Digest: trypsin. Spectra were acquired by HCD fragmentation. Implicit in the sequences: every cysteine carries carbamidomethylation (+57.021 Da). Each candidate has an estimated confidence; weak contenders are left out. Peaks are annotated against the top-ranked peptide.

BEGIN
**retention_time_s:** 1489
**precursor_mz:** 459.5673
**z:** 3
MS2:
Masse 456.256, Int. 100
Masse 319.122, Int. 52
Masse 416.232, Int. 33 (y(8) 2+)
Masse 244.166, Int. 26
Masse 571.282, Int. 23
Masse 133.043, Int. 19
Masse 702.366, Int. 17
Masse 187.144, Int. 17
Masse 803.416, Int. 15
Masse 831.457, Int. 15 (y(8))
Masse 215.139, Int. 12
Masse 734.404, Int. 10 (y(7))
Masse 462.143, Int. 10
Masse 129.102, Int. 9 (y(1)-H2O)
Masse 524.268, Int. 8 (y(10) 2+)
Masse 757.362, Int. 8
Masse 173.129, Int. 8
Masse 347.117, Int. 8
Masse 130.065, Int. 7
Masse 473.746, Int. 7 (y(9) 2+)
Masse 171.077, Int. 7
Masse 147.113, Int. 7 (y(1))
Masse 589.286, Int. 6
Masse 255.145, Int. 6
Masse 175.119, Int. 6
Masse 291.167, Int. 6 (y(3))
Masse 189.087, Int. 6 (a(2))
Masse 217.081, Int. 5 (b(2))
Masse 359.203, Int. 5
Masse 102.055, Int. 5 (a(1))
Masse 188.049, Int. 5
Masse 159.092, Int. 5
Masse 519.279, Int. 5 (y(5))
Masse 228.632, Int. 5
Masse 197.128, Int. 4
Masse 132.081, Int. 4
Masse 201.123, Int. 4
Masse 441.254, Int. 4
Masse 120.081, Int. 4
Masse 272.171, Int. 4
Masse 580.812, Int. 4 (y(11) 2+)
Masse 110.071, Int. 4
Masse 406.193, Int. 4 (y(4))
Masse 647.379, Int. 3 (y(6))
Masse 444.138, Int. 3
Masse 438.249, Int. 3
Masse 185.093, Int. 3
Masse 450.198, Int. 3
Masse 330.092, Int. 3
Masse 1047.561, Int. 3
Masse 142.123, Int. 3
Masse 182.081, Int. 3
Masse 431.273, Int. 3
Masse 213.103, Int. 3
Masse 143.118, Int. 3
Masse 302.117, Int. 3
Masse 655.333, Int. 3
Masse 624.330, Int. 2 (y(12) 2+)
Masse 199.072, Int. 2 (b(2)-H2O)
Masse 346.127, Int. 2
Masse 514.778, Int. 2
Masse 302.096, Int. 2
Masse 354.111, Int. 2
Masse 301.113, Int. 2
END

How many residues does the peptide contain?
Peptide length = 13 residues.

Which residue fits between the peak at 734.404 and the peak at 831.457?
They sit 97.053 apart, and that matches proline (P) (residue mass 97.053).

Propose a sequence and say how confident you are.
ESLTDPSKLDSGK (prob. 99%)

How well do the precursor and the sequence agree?
The m/z should be 459.5683 in theory, so the error is -2.2 ppm.

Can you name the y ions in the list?
y1, y3, y4, y5, y6, y7, y8, y9, y10, y11 and y12.

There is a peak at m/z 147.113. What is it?
For m/z 147.113, the assignment is y(1): the last residue (K), charge 1+.